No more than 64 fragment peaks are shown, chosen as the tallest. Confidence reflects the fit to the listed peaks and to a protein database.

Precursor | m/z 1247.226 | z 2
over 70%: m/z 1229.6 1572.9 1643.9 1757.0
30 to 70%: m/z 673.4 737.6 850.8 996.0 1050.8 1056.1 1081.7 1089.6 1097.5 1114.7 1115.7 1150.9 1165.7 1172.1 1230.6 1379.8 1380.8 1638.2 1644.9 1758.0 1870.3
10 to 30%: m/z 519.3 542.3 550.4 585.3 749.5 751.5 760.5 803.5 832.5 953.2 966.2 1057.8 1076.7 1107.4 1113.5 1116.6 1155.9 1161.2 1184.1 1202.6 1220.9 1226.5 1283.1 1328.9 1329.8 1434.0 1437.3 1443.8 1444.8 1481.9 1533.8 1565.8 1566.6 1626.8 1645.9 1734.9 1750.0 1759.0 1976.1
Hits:
* TAKPLIIIAEDVDGEALATLVVNK (confidence 85%)
PTMs: none; Explained intensity: 54%; Cleavages seen: 14 of 23; Residues the ladder does not order: T1-A2, P4-I6, A16-L17, T19-K24
Identified fragments: y6 673.4 | b7 737.6 | b8-H2O 832.5 | b8 850.8 | b10 1050.8 | y10 1057.8 | y21(2+) 1097.5 | y11 1114.7 | y22(2+) 1161.2 | b11 1165.7 | y12 1229.6 | y12 M+1 1230.6 | y13 1328.9 | y13 M+1 1329.8 | b13 1379.8 | b13 M+1 1380.8 | y14 1443.8 | y14 M+1 1444.8 | b15 1565.8 | y15 1572.9 | y16 1643.9 | y16 M+1 1644.9 | b17 1750.0 | y17 1757.0 | y17 M+1 1758.0 | y18 1870.3

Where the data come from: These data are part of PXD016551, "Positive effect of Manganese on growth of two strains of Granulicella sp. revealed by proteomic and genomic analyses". The sample derives from Granulicella sp. The sample: strain: 5B5; genome: CP046444; material: cells (cytosolic protein extract); time: day 4 of growth; medium: PSYL5 medium. The peptides come from proteins digested with trypsin. Instrument = LTQ Orbitrap Velos; fragmentation = CID. Fragments were measured at unit resolution, so match them within 0.5 m/z.